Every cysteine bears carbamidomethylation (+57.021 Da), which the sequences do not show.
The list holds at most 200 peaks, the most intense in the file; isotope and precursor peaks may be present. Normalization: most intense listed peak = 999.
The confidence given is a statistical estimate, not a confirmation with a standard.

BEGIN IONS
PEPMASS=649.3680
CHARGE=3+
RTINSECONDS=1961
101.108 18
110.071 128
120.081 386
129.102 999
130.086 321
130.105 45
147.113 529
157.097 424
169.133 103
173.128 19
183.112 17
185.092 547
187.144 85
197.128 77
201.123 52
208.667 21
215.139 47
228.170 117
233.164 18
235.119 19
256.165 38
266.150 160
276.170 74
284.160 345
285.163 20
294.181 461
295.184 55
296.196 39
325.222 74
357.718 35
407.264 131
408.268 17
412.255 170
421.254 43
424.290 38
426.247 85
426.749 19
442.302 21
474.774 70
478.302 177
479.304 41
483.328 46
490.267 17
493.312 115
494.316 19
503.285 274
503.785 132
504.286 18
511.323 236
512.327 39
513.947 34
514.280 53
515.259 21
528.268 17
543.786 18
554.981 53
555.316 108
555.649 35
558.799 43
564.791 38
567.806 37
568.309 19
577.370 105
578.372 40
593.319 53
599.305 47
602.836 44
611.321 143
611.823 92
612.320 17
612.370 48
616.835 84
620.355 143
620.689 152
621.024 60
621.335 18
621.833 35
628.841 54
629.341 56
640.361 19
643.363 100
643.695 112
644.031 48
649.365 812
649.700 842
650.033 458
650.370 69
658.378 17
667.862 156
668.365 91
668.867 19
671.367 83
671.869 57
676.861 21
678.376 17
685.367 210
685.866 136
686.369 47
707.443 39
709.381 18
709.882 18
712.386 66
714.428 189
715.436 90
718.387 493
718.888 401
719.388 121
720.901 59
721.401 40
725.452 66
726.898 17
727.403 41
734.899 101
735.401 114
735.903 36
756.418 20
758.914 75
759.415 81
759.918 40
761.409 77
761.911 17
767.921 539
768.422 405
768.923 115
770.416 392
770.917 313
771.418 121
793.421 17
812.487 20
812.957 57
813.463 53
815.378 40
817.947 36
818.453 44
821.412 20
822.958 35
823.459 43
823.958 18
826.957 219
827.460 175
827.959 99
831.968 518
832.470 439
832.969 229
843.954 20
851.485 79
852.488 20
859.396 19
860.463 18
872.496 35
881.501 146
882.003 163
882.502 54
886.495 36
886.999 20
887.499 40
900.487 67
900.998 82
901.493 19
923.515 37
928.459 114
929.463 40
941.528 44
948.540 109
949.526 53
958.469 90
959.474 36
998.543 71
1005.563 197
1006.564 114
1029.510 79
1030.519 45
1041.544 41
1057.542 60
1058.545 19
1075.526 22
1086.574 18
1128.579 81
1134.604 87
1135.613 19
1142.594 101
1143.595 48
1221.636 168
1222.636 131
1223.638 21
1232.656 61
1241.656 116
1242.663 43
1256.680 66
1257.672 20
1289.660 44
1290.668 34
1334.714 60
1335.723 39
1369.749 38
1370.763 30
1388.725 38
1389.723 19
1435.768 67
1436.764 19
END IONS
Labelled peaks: 147.11 -> y1 +K | 294.18 -> y2 +F | 407.26 -> y3 +L | 478.30 -> y4 +A | 577.37 -> y5 +V | 714.43 -> y6 +H | 357.72 -> y6++ | 851.49 -> y7 +H | 426.25 -> y7++ | 948.54 -> y8 +P | 474.77 -> y8++ | 1005.56 -> y9 +G | 503.29 -> y9++ | 1134.60 -> y10 +E | 567.81 -> y10++ | 1221.64 -> y11 +S | 611.32 -> y11++ | 1334.71 -> y12 +L | 667.86 -> y12++ | 1435.77 -> y13 +T | 718.39 -> y13++ | 767.92 -> y14++ +V | 831.97 -> y15++ +K | 554.98 -> y15+++ | 881.50 -> y16++ +V | 620.36 -> y17+++ +P | 185.09 -> b2 +SP | 284.16 -> b3 +V | 412.26 -> b4 +K | 511.32 -> b5 +V | 256.17 -> b5++ | 612.37 -> b6 +T | 725.45 -> b7 +L | 812.49 -> b8 +S | 941.53 -> b9 +E | 998.54 -> b10 +G | 1232.66 -> b12 +PH | 616.84 -> b12++ | 685.37 -> b13++ +H | 734.90 -> b14++ +V | 770.42 -> b15++ +A | 826.96 -> b16++ +L | 900.49 -> b17++ +F | 129.10 -> y1-H2O | 130.09 -> y1-NH3 | 276.17 -> y2-H2O | 558.80 -> y10-H2O++ | 709.38 -> y13-H2O++ | 758.91 -> y14-H2O++ | 759.42 -> y14-NH3++ | 822.96 -> y15-H2O++ | 823.46 -> y15-NH3++ | 872.50 -> y16-H2O++ | 266.15 -> b3-H2O | 493.31 -> b5-H2O | 707.44 -> b7-H2O | 923.52 -> b9-H2O | 761.41 -> b15-H2O++ | 817.95 -> b16-H2O++ | 157.10 -> a2 | 483.33 -> a5 | 643.36 -> prec-H2O+++ | 649.37 -> prec+++ | 169.13 -> internal PV-CO | 173.13 -> internal VT-CO | 183.11 -> internal VT-H2O | 187.14 -> internal TL-CO | 197.13 -> internal PV | 201.12 -> internal VT | 215.14 -> internal TL | 228.17 -> internal VK | 235.12 -> internal PH | 325.22 -> internal PVK | 421.25 -> internal HVAL | 424.29 -> internal PVKV | 442.30 -> internal KVTL | 101.11 -> imm K | 110.07 -> imm H | 120.08 -> imm F | 130.11 -> y1-H2O iso1 | 285.16 -> b3 iso1 | 295.18 -> y2 iso1 | 408.27 -> y3 iso1 | 426.75 -> y7++ iso1 | 479.30 -> y4 iso1 | 494.32 -> b5-H2O iso1 | 503.79 -> y9++ iso1 | 504.29 -> y9++ iso2 | 512.33 -> b5 iso1 | 568.31 -> y10++ iso1 | 578.37 -> y5 iso1 | 611.82 -> y11++ iso1 | 612.32 -> y11++ iso2 | 620.69 -> y17+++ iso1 | 621.02 -> y17+++ iso2 | 643.70 -> prec-H2O+++ iso1 | 644.03 -> prec-H2O+++ iso2 | 649.70 -> prec+++ iso1 | 650.03 -> prec+++ iso2 | 650.37 -> prec+++ iso3 | 668.37 -> y12++ iso1 | 668.87 -> y12++ iso2 | 685.87 -> b13++ iso1 | 686.37 -> b13++ iso2 | 709.88 -> y13-H2O++ iso1 | 715.44 -> y6 iso1 | 718.89 -> y13++ iso1 | 719.39 -> y13++ iso2 | 735.40 -> b14++ iso1 | 735.90 -> b14++ iso2 | 759.92 -> y14-NH3++ iso1 | 761.91 -> b15-H2O++ iso1 | 768.42 -> y14++ iso1 | 768.92 -> y14++ iso2 | 770.92 -> b15++ iso1 | 771.42 -> b15++ iso2 | 818.45 -> b16-H2O++ iso1 | 823.96 -> y15-NH3++ iso1 | 827.46 -> b16++ iso1 | 827.96 -> b16++ iso2 | 832.47 -> y15++ iso1 | 832.97 -> y15++ iso2 | 852.49 -> y7 iso1 | 882.00 -> y16++ iso1 | 882.50 -> y16++ iso2 | 1006.56 -> y9 iso1 | 1135.61 -> y10 iso1 | 1222.64 -> y11 iso1 | 1223.64 -> y11 iso2 | 1335.72 -> y12 iso1 | 1436.76 -> y13 iso1
ID: SPVKVTLSEGPHHVALFK (confidence 0.99)
Modifications: none
Chemical formula: C90H144N24O24
Calculated monoisotopic mass: 1945.0785 Da
Protein match: Dynamin-like GTPase OPA1, mitochondrial (OPA1, O60313)
Location: 325-342
Protein's organism: Homo sapiens
Precursor neutral mass: 1945.082 Da
Residues whose order the peaks leave open: none

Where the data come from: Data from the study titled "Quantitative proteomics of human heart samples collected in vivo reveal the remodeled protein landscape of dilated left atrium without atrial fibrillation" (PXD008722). This sample is of Homo sapiens origin. Sample conditions: material: right atrium biopsy; clinical group: mitral valve regurgitation; fraction: 5. For digestion, trypsin was used. Instrument = Q Exactive; fragmentation = HCD.